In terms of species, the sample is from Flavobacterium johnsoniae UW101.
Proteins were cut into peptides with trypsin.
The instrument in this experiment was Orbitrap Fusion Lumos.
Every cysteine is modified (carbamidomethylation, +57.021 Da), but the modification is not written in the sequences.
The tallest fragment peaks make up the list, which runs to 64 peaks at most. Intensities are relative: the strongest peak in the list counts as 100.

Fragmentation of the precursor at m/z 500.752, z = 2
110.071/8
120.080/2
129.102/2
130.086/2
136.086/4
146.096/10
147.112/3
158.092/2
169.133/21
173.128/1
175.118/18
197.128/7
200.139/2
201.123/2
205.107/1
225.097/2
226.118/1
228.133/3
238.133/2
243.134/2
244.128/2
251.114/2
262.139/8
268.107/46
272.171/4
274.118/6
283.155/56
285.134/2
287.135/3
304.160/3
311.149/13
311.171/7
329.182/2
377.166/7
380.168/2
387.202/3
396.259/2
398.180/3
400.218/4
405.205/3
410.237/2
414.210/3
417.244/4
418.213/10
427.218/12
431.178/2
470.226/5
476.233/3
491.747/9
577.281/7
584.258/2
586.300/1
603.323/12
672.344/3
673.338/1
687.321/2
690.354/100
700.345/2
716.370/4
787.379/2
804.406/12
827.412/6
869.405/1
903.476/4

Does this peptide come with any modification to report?
Yes (an acetaldehyde adduct on the N-terminus).

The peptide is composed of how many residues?
It has 7 residues.

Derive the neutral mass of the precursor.
The calculation (m/z − 1.00728) × 2 returns 999.489 Da.

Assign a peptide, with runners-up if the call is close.
[Delta:H(2)C(2)]-FHSWLER (confidence 85%); alternatively another sequence or form (confidence 15%)

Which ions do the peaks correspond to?
ion	m/z
imm. H	110.071
imm. F	120.080
a1	146.096
y1-NH3	158.092
y1	175.118
int(HS)	225.097
int(LE)	243.134
int(SW)	274.118
a2	283.155
y2-NH3	287.135
y2	304.160
b2	311.149
b3-H2O	380.168
int(SWL)	387.202
b3	398.180
y3-NH3	400.218
y6-H2O^2	405.205
y6^2	414.210
y3	417.244
precursor-H2O^2	491.747
b4	584.258
y4-NH3	586.300
y4	603.323
y5-H2O	672.344
y5	690.354
y6	827.412

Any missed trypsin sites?
Missed sites: 0.

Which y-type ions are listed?
y1, y2, y3, y4, y5 and y6.

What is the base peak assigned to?
m/z 690.354 is assigned as y5, that is, the last 5 residues (SWLER), charge 1+.

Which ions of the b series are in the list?
b2, b3 and b4.